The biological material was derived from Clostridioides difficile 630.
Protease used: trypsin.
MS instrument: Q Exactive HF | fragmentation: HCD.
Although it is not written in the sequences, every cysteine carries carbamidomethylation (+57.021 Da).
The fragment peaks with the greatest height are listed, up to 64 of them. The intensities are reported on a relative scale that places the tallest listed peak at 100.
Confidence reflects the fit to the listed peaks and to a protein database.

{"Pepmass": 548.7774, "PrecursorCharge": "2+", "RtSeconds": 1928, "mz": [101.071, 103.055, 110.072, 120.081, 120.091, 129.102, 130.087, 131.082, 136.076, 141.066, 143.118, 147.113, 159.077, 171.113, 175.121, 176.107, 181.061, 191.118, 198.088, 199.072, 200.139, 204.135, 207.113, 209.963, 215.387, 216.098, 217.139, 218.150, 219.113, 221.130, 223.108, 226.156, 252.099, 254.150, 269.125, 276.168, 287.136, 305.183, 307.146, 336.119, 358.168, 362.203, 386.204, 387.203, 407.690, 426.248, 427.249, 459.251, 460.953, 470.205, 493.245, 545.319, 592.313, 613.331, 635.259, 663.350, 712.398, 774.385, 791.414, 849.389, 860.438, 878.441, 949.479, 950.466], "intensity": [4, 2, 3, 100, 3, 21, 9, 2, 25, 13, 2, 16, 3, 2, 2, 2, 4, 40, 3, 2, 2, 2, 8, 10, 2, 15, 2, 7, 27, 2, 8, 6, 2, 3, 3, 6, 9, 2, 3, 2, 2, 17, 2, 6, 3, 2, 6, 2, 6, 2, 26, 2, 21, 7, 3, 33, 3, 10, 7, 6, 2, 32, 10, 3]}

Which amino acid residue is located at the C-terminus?
Lysine, written K.

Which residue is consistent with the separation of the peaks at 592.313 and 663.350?
Peak-to-peak difference 71.037; matches alanine (A), residue mass 71.037.

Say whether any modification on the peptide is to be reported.
Modifications to report: none.

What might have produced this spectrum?
FASQAVMGSAK
ID confidence: confident, 99%

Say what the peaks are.
y1 +K = 147.113 | y2 +A = 218.150 | y3 +S = 305.183 | y4 +G = 362.203 | y5 +M = 493.245 | y6 +V = 592.313 | y7 +A = 663.350 | y8 +Q = 791.414 | y9 +S = 878.441 | y10 +A = 949.479 | b2 +FA = 219.113 | y1-H2O = 129.102 | y1-NH3 = 130.087 | y2-H2O = 200.139 | y8-NH3 = 774.385 | y8-H2O++ = 387.203 | y9-H2O = 860.438 | a2 = 191.118 | int(AS-CO) = 131.082 | int(AS-H2O) = 141.066 | int(AV-CO) = 143.118 | int(AS) = 159.077 | int(AV) = 171.113 | int(SQ-H2O) = 198.088 | int(SQ) = 216.098 | int(ASQ-H2O) = 269.125 | int(ASQ) = 287.136 | int(SQAV) = 386.204 | immonium Q = 101.071 | immonium F = 120.081

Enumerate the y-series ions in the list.
y1, y2, y3, y4, y5, y6, y7, y8, y9 and y10.

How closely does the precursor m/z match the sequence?
The theoretical value, m/z 548.7764, yields a relative error of +1.8 ppm.

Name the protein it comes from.
Pyrroline-5-carboxylate reductase (proC1, Q180C5), residues 202 to 212; it is shared, with other genes numbering 1.